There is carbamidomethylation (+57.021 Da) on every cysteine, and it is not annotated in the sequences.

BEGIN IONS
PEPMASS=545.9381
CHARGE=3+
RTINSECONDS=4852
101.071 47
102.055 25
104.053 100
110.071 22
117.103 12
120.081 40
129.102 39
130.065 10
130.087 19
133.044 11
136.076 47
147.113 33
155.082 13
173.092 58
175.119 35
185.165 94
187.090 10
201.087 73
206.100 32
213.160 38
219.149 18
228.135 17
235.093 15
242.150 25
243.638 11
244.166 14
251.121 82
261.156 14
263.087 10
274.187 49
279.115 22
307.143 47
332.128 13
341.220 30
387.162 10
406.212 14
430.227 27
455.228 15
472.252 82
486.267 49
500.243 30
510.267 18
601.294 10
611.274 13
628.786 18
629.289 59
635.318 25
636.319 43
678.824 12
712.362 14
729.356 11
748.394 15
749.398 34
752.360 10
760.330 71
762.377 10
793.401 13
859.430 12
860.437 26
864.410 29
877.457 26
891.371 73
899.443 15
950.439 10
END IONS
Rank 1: RTDIPEAEDVYATR
Estimated confidence: 90%
Chemical formula: C69H110N20O26 | Cleavages seen: 4 of 13 | Taxon: Homo sapiens
Ions assigned:
y(1): 175.12
y(4): 510.27
b(4): 486.27
b(4)++: 243.64
b(6): 712.36
Imm-E: 102.06
Imm-Y: 136.08
Probable second peptide in the scan: VLQLYPNNK (2+), giving y(1) 147.11, b(2) 213.16, y(2) 261.16, b(3) 341.22, y(4) 472.25, y(5) 635.32, y(6) 748.39

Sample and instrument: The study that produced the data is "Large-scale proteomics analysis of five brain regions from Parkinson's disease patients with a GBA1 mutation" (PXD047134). Origin (species): Homo sapiens. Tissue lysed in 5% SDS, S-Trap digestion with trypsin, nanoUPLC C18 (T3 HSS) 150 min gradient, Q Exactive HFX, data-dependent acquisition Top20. Conditions of this sample: material: brain tissue; clinical group: control. Peptides were produced with trypsin as the protease. Peptide fragmentation: HCD.